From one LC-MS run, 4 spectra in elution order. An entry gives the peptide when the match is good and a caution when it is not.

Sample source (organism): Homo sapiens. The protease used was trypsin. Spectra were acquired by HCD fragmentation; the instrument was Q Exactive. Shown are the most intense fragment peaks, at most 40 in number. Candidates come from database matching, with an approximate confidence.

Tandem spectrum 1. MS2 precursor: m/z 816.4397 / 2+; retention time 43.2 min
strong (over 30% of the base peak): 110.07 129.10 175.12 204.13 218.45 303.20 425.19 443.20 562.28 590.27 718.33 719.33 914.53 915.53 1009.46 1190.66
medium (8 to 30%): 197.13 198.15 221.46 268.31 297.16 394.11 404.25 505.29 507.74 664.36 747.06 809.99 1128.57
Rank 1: GFTHFQPAQLTTVGK 90%
Monoisotopic mass: 1630.8467 Da
Protein's organism: Homo sapiens
Order not shown by the fragments: G1-H4, P7-Q9, G14-K15
Ion assignments: y2 204.13, y3 303.20, y4 404.25, y5 505.29, y9 914.53, b4 443.20, b5 590.27, b6 718.33, b9^2 507.74, y1-18 129.10, b4-18 425.19, a5 562.28, int(QPA) 297.16, imm H 110.07, y9+i 915.53

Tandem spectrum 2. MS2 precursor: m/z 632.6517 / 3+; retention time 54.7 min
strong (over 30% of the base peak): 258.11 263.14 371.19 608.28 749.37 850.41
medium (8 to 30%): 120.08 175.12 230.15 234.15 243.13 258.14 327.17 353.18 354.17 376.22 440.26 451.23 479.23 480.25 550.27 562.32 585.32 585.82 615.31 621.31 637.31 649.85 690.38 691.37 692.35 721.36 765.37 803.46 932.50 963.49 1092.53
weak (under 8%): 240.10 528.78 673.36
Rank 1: (cam)-SISISVAGGGGGFGAAGGFGGR 35%
Ion assignments: y1 175.12, y6 550.27, y7 621.31, y8 692.35, y9 749.37, b2 258.14, b3-18 327.17, b4-18 440.26, a2 230.15, imm F 120.08

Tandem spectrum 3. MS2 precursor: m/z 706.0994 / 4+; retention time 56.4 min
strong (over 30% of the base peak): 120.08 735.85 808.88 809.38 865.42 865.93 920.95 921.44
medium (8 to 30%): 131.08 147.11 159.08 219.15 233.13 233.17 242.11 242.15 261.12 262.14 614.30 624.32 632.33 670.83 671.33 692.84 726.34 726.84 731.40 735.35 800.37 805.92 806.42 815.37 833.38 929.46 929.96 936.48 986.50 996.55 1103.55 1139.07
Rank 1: GTTGTQASFLQLFEGD(cam)DHKVEQLDK 15% / GTTGTQASFLQLFEGDD(cam)HKVEQLDK 15% / GTTGTQASFLQLFEGDDH(cam)KVEQLDK 5%
Localization is not certain.
Ion assignments for the leading candidate: y1 147.11, y2 262.14, y5 632.33, y6 731.40, y8 996.55, y11^2 670.83, y12^2 735.35, y13^2 808.88, y14^2 865.42, y15^2 929.46, b2 159.08, y12-18^2 726.34, y13-17^2 800.37, y15-17^2 920.95, b3-18 242.11, b9-18 833.38, a2 131.08, int(LQ) 242.15, imm F 120.08, y11^2+i 671.33, y12-18^2+i 726.84, y12^2+i 735.85, y13^2+i 809.38, y14^2+i 865.93, y15-17^2+i 921.44, y15^2+i 929.96

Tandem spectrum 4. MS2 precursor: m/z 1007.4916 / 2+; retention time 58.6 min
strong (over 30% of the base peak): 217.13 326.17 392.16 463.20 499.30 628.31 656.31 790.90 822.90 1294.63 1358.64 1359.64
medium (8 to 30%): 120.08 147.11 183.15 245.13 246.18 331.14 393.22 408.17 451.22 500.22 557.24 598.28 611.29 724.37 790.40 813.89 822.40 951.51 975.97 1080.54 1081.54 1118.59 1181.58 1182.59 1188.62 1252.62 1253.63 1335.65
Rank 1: QELPFM(ox)ATENIIM(diox)AMVK 60% / QELPFM(ox)ATENIIMAM(diox)VK 30%
Localization is not certain.
Protein's organism: Homo sapiens
Ion assignments for the leading candidate: y1 147.11, y2 246.18, y5 611.29, y6 724.37, y8 951.51, y9 1080.54, y10 1181.58, y11 1252.62, y14^2 822.40, y14-17^2 813.89, b4-17 451.22, b5-17 598.28, int(PFM(ox)) 392.16, int(PFM(ox)A) 463.20, imm F 120.08, y9+i 1081.54, y10+i 1182.59, y11+i 1253.63